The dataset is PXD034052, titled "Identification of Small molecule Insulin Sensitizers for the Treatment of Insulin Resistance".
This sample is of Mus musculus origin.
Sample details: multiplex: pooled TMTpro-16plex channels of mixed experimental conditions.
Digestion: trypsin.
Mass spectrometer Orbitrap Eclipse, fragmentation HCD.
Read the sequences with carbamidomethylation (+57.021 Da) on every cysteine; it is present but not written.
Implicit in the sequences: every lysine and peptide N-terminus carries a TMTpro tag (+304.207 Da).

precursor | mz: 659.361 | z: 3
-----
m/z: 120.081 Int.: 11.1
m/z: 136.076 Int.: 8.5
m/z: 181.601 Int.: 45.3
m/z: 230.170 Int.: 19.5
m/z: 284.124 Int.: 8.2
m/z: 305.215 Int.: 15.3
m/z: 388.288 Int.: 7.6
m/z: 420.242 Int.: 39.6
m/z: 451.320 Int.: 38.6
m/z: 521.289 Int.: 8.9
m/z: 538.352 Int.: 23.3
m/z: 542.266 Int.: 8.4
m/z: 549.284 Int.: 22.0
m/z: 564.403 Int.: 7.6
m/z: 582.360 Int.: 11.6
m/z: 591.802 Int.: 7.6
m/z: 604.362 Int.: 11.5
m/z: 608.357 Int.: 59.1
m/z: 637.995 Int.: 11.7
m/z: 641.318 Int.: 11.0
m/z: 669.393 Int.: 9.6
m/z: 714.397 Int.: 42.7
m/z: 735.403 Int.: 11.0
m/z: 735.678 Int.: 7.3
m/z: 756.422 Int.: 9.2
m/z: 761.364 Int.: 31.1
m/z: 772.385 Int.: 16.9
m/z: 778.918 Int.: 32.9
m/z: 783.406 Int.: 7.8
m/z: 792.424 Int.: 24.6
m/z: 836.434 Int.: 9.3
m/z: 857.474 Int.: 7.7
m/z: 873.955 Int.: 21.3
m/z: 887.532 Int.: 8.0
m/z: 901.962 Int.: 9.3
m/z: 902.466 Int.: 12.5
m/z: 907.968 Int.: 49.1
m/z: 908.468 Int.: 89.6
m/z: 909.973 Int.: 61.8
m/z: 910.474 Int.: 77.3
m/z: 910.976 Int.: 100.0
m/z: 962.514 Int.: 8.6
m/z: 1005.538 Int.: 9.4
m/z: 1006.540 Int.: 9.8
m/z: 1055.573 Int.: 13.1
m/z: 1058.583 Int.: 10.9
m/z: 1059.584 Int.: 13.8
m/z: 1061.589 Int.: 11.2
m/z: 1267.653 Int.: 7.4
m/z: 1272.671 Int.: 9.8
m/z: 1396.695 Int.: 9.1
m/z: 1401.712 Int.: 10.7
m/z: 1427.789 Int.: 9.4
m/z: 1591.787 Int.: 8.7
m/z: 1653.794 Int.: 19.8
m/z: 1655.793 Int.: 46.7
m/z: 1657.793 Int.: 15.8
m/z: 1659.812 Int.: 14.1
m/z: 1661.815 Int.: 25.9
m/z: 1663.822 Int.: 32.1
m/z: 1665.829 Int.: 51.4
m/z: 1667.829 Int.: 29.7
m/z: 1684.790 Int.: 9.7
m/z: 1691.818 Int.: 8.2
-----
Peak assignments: none
Call: none found
Neutral mass: 1975.061 Da